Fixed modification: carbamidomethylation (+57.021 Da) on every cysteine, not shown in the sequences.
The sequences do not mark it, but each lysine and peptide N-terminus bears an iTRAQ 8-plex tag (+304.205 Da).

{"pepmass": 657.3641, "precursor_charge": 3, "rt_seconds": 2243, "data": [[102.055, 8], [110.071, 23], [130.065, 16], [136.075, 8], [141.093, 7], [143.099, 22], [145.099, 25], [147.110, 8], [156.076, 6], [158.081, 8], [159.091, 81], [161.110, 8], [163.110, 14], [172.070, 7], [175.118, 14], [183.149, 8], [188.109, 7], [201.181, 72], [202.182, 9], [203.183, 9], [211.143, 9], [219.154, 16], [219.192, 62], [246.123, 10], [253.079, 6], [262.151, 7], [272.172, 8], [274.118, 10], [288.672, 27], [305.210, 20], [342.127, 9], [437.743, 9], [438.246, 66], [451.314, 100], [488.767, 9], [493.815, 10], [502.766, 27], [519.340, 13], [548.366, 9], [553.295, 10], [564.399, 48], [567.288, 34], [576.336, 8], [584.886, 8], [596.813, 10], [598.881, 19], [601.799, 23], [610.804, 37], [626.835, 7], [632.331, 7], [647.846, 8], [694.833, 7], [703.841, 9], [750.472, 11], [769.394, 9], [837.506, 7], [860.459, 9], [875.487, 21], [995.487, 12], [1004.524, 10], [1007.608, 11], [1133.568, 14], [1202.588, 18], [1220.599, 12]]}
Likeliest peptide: RDIADEESWIK
Posterior probability: 99%
Close rivals: nothing close
PTMs: only the fixed ones
Calculated mass: 1969.0730 Da
Explained intensity: 54%
Backbone bonds with an ion: 7 of 10
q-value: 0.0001
Protein: Spectrin alpha chain (C7M84_018870, A0A3R7LUE4)
Position in protein: 1719-1729
Peptide ends: one end was not made by the enzyme
Stretches of unproven order: R1-D2, I3-D5
Fragment ions: y1 at 451.314; immonium W at 159.091; b5(2+) at 438.246; y2 at 564.399; b8(2+) at 610.804; b7(2+) at 567.288; b6(2+) at 502.766; b2(2+) at 288.672; b8-18(2+) at 601.799; b5 at 875.487; tag ion at 305.210; b8-18 at 1202.588; b7 at 1133.568; b8 at 1220.599; y3 at 750.472; y7-18(2+) at 596.813; b6 at 1004.524; int SW at 274.118; int SW-28 at 246.123; b9(2+) at 703.841; b2 at 576.336; immonium E at 102.055; y4 at 837.506; b9-18(2+) at 694.833; y8-18(2+) at 632.331

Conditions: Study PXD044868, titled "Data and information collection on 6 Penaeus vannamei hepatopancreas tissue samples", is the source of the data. Sample origin: Penaeus vannamei. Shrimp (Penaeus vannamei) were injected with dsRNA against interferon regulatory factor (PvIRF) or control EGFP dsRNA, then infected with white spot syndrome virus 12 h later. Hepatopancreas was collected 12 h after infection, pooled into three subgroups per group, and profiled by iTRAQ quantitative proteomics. Sample details: material: hepatopancreas; treatment: white spot syndrome virus infection; time: 12 h post infection. For digestion, trypsin was used. The data come from Q Exactive HF.